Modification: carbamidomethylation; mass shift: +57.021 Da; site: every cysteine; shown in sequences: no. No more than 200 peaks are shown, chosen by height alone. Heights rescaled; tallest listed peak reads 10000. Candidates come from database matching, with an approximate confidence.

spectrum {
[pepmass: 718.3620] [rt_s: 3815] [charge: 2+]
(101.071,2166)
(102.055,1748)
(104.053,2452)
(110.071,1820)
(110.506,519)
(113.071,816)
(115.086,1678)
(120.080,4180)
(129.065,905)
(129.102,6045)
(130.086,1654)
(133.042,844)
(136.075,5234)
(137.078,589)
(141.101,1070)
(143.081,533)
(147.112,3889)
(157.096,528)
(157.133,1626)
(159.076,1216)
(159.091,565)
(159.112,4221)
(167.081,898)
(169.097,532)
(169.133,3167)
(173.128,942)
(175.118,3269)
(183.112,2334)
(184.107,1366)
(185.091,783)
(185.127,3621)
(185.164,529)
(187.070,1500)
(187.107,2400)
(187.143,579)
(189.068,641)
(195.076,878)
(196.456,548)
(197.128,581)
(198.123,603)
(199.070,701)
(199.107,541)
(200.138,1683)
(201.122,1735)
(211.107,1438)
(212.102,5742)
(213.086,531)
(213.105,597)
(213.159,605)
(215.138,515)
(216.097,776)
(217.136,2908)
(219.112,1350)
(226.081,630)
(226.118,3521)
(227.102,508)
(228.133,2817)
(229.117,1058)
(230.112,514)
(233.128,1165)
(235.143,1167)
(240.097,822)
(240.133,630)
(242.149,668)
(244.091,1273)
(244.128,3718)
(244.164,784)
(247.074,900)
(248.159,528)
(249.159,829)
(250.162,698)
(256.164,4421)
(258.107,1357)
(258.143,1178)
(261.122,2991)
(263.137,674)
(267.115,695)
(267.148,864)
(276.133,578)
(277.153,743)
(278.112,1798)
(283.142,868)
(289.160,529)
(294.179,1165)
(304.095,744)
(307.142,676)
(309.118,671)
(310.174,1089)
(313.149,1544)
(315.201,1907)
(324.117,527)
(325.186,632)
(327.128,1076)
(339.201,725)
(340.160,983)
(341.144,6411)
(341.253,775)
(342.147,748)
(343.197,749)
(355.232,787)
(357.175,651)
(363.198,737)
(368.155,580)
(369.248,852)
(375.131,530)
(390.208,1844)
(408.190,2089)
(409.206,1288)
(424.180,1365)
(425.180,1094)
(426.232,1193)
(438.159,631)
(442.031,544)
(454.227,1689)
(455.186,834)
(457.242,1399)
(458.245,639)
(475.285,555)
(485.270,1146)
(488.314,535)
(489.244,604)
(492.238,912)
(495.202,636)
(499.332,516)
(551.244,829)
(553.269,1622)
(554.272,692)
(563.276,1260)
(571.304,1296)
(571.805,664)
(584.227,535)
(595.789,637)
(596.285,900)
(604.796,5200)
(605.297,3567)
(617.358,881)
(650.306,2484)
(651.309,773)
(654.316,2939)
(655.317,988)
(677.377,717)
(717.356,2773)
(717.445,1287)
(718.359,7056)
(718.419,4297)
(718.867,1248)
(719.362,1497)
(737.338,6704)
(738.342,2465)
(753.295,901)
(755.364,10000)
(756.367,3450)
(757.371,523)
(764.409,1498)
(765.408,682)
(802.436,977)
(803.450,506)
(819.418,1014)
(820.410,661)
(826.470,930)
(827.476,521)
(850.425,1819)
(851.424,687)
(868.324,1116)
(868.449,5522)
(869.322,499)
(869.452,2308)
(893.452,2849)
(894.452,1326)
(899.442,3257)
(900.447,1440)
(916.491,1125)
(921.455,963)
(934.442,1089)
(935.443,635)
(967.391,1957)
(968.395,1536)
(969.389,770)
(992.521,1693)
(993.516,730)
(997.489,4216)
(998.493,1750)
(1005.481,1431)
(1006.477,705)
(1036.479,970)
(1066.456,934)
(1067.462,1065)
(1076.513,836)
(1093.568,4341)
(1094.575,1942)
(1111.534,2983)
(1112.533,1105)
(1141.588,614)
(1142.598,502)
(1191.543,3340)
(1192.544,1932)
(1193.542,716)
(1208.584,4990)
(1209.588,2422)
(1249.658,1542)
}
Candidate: LNPNEITTYTNR
Chance of being right: 99%
Other contenders: n/a
Mods: none
Monoisotopic mass: 1434.7103 Da
Error: -0.6 ppm
Neutral mass: 1434.709 Da
Residues whose order the peaks leave open: L1-N2
Peaks accounted for:
- 102.055: immonium E
- 136.075: immonium Y
- 137.078: immonium Y 13C
- 175.118: y(1)+
- 200.138: a(2)+
- 211.107: b(2)-NH3+
- 228.133: b(2)+
- 289.160: y(2)+
- 325.186: b(3)+
- 341.144: int. PNE
- 342.147: int. PNE 13C
- 357.175: int. NEI
- 390.208: y(3)+
- 454.227: int. PNEI
- 455.186: int. NPNE
- 551.244: b(5)-NH3+
- 553.269: y(4)+
- 554.272: y(4)+ 13C
- 595.789: y(10)-H2O++
- 596.285: y(10)-NH3++
- 604.796: y(10)++
- 605.297: y(10)++ 13C
- 654.316: y(5)+
- 655.317: y(5)+ 13C
- 718.359: precursor++
- 718.867: precursor++ 13C
- 755.364: y(6)+
- 756.367: y(6)+ 13C
- 757.371: y(6)+ 13C2
- 868.449: y(7)+
- 869.452: y(7)+ 13C
- 997.489: y(8)+
- 998.493: y(8)+ 13C
- 1111.534: y(9)+
- 1112.533: y(9)+ 13C
- 1208.584: y(10)+
- 1209.588: y(10)+ 13C

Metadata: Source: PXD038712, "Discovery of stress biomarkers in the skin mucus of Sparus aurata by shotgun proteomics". The sample comes from Sparus aurata. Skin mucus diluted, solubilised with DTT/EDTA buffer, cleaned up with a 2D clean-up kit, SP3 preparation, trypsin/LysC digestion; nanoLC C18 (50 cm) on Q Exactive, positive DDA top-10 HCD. Recorded for this sample: material: skin mucus; treatment: hypoxia. Protease for the digest: trypsin. The instrument was Q Exactive.